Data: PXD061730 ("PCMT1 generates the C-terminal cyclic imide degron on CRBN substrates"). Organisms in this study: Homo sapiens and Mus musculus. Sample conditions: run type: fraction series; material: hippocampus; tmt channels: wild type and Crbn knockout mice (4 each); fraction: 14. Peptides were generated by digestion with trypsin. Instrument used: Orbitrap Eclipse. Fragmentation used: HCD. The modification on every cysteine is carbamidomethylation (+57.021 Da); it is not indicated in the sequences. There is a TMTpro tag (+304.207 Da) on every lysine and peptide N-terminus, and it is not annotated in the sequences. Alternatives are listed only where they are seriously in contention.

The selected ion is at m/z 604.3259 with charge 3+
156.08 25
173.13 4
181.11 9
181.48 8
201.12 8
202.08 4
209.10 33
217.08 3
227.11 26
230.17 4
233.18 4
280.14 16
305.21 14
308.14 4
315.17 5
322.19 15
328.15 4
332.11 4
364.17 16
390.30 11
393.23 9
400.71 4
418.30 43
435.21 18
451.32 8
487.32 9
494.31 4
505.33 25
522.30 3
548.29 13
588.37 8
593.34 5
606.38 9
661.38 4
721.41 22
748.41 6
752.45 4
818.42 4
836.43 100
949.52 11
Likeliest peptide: LSTDDLNSLIAHAH (99%)
Modified residues: only the fixed ones
Chemical formula: C72[13C]7H128N20[15N]2O26
Bond coverage: 13 of 13
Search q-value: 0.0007
Labelled peaks:
156.08,y1
227.11,y2
364.17,y3
435.21,y4
548.29,y5
661.38,y6
748.41,y7
418.30,b1
505.33,b2
606.38,b3
721.41,b4
836.43,b5
949.52,b6
209.10,y2-H2O
487.32,b2-H2O
588.37,b3-H2O
818.42,b5-H2O
390.30,a1
173.13,internal-SL-CO
201.12,internal-SL
202.08,internal-NS
217.08,internal-TD
280.14,internal-AHA
315.17,internal-LNS
322.19,internal-IAH
332.11,internal-TDD
393.23,internal-IAHA
305.21,cleaved tag